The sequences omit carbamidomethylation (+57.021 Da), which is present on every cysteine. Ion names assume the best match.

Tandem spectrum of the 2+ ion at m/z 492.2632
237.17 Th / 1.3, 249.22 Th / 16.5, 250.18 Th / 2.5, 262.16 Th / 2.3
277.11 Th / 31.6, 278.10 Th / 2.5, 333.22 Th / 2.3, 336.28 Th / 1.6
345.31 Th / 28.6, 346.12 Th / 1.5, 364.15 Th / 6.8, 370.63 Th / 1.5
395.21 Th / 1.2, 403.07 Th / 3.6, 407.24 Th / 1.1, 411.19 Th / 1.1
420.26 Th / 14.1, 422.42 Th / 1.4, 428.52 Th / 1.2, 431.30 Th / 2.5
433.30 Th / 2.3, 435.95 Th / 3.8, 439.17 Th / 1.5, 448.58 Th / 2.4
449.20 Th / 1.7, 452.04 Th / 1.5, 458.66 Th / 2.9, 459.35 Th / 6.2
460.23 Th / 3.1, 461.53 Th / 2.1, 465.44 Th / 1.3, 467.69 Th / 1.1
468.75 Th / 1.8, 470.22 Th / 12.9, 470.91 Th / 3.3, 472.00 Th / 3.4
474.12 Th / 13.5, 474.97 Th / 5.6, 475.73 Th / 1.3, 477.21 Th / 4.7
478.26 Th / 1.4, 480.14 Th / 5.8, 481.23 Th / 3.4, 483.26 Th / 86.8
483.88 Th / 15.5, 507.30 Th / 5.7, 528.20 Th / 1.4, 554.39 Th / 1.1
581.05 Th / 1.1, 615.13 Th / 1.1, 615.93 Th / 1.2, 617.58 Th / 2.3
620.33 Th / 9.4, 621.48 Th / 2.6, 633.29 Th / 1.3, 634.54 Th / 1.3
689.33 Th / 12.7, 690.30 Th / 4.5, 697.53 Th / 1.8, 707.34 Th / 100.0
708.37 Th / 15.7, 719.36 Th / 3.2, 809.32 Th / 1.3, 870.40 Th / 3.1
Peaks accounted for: y2 = 262.16, y3 = 333.22, y4 = 420.26, y5 = 507.30, y6 = 620.33, y7 = 707.34, y8 = 870.40, b2 = 277.11, b3 = 364.15, b4 = 477.21, y4-NH3 = 403.07, y7-H2O = 689.33, y7-H2O++ = 345.31, b4-H2O = 459.35, a2 = 249.22, p-H2O++ = 483.26, b4 iso1 = 478.26, y6 iso1 = 621.48, y7 iso1 = 708.37
Sequence: IYSLSSASR
Confidence in the match: 99%
Other contenders: n/a
Mods: none
Elemental formula: C42H70N12O15
Calculated monoisotopic mass: 982.5084 Da
Error: +3.5 ppm
Cleavages seen: 7 of 8
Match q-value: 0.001
Taxon: Trypanosoma brucei

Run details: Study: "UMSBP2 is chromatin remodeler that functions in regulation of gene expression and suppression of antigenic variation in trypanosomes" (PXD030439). organism=Trypanosoma brucei. Cell lysate passed over TbUMSBP2 affinity column; high-salt eluates separated by SDS-PAGE, bands excised and trypsin-digested; peptides analysed by LC-MS/MS on LTQ Orbitrap. The sample: material: cell lysate; treatment: affinity pull-down with TbUMSBP2 bait; extract: high-salt eluate, SDS-PAGE gel band, tryptic digest. Proteolytic enzyme: trypsin. Which instrument and fragmentation? LTQ Orbitrap and CID. Fragment tolerance: 0.5 m/z.